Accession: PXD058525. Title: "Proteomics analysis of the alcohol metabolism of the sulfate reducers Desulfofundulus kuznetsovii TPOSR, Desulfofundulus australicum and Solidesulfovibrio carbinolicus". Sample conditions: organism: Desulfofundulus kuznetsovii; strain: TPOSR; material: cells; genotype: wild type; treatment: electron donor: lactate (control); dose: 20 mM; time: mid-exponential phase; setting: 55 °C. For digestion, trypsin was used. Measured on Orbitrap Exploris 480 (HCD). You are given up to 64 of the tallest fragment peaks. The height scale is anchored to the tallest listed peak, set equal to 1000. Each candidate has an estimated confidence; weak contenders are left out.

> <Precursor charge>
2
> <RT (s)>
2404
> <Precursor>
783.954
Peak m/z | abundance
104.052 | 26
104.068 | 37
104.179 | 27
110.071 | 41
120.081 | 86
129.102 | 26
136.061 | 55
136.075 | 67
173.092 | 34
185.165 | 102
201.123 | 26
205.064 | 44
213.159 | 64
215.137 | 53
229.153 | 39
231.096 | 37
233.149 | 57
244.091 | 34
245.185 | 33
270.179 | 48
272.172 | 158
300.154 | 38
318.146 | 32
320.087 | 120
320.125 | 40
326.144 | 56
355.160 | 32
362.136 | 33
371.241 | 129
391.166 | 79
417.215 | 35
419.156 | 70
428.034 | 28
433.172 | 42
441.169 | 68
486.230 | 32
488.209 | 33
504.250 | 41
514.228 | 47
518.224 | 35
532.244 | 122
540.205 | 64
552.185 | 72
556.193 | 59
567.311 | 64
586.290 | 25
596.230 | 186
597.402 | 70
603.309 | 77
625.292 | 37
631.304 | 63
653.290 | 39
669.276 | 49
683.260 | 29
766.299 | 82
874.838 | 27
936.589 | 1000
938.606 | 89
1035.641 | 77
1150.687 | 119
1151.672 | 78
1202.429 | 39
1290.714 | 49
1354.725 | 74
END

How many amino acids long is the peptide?
A total of 14 residues.

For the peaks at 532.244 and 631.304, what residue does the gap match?
The residue mass of valine (V) is 99.068, which matches the gap of 99.060.

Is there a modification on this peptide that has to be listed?
Yes. On the peptide: oxidation on M4.

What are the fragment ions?
  104.052 imm(M)
  185.165 a2
  205.064 int. GM[+15.9949]
  213.159 b2
  270.179 b3
  272.172 y2
  318.146 int. LGM[+15.9949]
  320.087 int. GM[+15.9949]D
  362.136 int. M[+15.9949]DV
  371.241 y3
  417.215 b4
  419.156 int. GM[+15.9949]DV
  433.172 int. LGM[+15.9949]D
  514.228 b5-H2O
  532.244 b5
  567.311 b6-CH4SO
  597.402 y5
  631.304 b6
  936.589 y8
  1035.641 y9
  1150.687 y10
  1354.725 y12

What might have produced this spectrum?
VLGM[+15.9949]DVPLELIVPR [firm]

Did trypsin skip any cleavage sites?
There are none.